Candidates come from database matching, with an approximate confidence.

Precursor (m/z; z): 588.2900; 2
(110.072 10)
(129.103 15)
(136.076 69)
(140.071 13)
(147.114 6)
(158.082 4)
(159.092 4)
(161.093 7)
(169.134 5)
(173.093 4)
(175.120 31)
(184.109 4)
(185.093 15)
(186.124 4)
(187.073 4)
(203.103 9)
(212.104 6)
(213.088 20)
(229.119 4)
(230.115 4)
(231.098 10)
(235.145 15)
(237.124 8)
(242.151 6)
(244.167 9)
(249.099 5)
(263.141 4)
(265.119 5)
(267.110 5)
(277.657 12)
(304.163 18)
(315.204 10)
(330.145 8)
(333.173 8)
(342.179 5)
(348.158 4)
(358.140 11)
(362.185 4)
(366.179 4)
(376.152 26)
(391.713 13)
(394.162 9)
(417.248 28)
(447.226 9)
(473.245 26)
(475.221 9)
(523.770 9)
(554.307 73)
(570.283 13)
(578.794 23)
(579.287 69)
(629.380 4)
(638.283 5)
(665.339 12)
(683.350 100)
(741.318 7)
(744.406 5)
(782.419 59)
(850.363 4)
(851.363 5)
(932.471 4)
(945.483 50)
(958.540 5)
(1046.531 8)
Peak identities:
mz,ion
175.120,y1
304.163,y2
417.248,y3
554.307,y4
277.657,y4(2+)
683.350,y5
342.179,y5(2+)
782.419,y6
391.713,y6(2+)
945.483,y7
473.245,y7(2+)
1046.531,y8
523.770,y8(2+)
231.098,b2
394.162,b3
665.339,y5-H2O
333.173,y5-H2O(2+)
213.088,b2-H2O
376.152,b3-H2O
475.221,b4-H2O
741.318,b6-H2O
203.103,a2
579.287,parent-H2O(2+)
229.119,internal VE
235.145,internal YV-CO
237.124,internal TY-CO
249.099,internal EH-H2O
263.141,internal YV
265.119,internal TY
267.110,internal EH
366.179,internal VEH
110.072,imm(H)
136.076,imm(Y)
Hits:
1. Q[Deamidated]TYVEHIER 0.99
Modified residues: deamidation on Q1
Matched intensity: 77%
Source protein: C-Jun-amino-terminal kinase-interacting protein 3 (MAPK8IP3, Q9UPT6)
Measured neutral mass: 1174.565 Da

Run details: Species: Homo sapiens. Fragmentation used: HCD.